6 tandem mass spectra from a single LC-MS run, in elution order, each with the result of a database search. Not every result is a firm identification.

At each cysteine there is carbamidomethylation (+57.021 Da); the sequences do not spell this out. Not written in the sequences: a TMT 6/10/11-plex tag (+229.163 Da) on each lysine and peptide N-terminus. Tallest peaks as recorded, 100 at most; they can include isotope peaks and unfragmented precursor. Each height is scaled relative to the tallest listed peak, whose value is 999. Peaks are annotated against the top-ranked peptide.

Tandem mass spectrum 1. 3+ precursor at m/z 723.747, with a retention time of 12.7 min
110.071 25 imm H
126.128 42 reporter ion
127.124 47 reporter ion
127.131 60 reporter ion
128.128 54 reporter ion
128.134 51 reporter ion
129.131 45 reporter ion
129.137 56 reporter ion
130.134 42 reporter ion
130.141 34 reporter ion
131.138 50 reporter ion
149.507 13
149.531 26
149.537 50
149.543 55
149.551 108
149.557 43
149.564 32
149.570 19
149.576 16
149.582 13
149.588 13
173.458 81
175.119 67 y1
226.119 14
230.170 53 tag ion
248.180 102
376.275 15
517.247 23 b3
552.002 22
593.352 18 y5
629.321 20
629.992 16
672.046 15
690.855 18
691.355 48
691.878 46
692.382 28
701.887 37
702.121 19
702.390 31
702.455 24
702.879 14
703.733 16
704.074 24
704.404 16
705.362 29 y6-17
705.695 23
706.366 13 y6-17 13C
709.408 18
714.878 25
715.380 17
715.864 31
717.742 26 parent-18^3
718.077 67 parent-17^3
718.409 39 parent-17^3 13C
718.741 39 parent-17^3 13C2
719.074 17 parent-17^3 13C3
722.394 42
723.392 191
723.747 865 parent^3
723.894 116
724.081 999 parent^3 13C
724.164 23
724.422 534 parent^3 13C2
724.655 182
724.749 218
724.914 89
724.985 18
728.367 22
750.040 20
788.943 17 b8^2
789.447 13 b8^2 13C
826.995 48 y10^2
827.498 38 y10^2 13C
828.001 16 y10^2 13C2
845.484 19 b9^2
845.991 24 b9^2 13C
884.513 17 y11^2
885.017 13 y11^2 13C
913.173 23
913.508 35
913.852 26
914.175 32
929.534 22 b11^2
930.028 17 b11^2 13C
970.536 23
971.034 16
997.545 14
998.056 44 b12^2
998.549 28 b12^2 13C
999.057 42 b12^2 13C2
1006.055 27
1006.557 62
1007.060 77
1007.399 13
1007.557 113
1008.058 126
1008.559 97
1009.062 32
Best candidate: GDDKKTDELPAHR
Confidence: fair

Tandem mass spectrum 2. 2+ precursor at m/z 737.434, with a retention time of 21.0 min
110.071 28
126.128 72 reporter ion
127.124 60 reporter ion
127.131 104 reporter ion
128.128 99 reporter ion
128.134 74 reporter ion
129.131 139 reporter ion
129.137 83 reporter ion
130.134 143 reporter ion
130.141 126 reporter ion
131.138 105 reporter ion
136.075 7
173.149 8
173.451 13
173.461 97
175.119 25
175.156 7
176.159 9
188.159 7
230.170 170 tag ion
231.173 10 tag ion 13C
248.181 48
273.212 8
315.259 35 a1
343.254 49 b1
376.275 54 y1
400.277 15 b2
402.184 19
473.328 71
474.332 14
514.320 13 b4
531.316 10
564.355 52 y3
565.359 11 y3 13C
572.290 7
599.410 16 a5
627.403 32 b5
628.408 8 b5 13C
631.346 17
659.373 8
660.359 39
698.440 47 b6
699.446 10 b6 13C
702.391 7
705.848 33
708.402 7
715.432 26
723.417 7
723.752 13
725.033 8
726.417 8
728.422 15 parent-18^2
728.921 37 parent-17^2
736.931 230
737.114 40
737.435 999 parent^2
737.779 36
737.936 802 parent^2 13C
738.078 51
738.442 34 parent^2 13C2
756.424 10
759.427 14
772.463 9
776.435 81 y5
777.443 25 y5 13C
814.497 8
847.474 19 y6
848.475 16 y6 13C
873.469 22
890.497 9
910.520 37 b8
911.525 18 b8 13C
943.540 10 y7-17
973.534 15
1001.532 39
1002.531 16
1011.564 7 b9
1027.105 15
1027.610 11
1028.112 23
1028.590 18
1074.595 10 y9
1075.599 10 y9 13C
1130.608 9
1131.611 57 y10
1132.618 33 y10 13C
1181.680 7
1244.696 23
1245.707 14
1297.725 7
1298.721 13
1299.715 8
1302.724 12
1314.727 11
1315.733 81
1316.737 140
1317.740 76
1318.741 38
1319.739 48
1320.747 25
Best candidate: LGGGLAPDTSK
Confidence: fair
Other candidates: LGMEVNQPK, speculative
Another sequence also explains some of the peaks.

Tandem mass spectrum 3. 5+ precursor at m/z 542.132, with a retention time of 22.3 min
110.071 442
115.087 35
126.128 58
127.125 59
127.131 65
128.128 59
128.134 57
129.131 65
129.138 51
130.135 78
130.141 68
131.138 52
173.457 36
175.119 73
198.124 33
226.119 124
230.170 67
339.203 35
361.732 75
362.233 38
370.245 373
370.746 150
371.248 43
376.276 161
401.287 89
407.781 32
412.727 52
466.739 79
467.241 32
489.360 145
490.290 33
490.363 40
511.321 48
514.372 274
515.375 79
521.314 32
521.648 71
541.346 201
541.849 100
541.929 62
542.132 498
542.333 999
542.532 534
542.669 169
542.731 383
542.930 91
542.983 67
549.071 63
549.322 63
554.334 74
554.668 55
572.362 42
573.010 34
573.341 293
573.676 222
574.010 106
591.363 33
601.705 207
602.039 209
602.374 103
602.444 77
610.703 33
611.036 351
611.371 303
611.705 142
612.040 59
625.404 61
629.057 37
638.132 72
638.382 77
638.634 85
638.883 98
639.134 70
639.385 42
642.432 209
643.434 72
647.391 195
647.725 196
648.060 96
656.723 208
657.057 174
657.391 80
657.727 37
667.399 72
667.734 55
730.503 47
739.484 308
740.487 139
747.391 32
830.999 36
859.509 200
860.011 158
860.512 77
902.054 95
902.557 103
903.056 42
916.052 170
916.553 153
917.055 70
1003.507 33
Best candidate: no confident match

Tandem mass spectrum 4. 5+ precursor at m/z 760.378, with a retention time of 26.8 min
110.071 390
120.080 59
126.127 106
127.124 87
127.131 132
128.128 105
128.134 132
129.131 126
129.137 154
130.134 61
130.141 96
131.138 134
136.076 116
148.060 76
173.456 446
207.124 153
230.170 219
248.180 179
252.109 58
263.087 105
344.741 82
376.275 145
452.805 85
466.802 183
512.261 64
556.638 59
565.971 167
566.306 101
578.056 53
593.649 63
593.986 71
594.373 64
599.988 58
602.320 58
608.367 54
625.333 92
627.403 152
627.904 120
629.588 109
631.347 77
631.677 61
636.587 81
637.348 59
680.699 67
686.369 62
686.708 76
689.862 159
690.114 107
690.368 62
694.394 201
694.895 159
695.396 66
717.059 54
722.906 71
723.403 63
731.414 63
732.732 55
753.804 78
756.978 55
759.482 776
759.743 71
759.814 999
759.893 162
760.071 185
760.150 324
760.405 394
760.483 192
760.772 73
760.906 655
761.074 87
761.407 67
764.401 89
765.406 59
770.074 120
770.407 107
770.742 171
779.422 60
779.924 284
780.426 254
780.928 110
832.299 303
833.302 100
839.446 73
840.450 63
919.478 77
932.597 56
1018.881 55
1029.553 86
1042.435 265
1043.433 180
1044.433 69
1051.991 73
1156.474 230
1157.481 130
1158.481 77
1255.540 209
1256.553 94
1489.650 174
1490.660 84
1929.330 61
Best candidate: no confident match

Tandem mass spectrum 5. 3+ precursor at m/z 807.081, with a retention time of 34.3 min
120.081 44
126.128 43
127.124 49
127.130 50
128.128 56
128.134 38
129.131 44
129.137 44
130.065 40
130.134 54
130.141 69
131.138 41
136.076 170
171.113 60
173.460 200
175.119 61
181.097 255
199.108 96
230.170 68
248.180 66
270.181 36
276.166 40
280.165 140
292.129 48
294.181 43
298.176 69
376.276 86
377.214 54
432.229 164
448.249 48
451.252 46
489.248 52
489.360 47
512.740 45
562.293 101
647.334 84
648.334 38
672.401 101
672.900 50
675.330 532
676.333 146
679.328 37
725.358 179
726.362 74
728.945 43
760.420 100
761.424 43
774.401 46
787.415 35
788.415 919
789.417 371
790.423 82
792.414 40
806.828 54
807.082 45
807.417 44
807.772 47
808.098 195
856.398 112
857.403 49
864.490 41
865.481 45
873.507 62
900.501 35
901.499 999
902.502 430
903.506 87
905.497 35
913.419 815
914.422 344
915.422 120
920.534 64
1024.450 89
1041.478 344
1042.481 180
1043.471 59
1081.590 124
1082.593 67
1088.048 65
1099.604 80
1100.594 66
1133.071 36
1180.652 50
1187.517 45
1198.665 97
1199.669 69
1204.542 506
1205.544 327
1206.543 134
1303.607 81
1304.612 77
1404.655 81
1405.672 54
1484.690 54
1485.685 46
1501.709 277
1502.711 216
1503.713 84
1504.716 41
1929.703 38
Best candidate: no reliable match

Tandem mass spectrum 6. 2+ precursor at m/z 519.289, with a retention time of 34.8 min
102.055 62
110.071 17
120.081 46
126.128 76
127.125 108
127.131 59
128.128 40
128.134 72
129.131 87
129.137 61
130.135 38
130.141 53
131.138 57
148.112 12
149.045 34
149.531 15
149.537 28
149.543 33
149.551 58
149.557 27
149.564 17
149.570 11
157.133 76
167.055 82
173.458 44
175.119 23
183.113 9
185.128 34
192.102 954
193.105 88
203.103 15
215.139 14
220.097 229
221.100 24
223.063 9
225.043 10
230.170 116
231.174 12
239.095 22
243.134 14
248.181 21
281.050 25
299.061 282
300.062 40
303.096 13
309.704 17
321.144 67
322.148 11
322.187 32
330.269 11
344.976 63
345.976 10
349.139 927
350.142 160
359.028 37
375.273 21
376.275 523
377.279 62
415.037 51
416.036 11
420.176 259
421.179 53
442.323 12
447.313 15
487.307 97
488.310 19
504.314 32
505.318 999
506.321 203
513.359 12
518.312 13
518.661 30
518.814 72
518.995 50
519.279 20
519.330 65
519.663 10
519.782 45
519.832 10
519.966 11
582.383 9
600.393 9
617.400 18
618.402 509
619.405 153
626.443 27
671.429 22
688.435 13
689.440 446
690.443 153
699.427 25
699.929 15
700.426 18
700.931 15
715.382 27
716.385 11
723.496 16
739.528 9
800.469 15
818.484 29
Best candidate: no peptide assigned

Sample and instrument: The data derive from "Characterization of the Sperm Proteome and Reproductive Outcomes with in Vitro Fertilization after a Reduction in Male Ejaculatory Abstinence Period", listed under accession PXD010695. The sample was prepared from Homo sapiens. The study asks why semen from a short ejaculatory abstinence gives better sperm quality and IVF outcomes. Normal men gave a semen sample after 3–7 days of abstinence and a second one after 1–3 hours, and sperm proteomes and protein lysine modifications were compared between the two abstinence periods. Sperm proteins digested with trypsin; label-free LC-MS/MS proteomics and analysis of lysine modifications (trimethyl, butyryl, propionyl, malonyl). Sample conditions: material: sperm from semen; clinical group: normal. The proteins had been digested by trypsin. For these measurements the instrument was Orbitrap Fusion and fragmentation was done by HCD.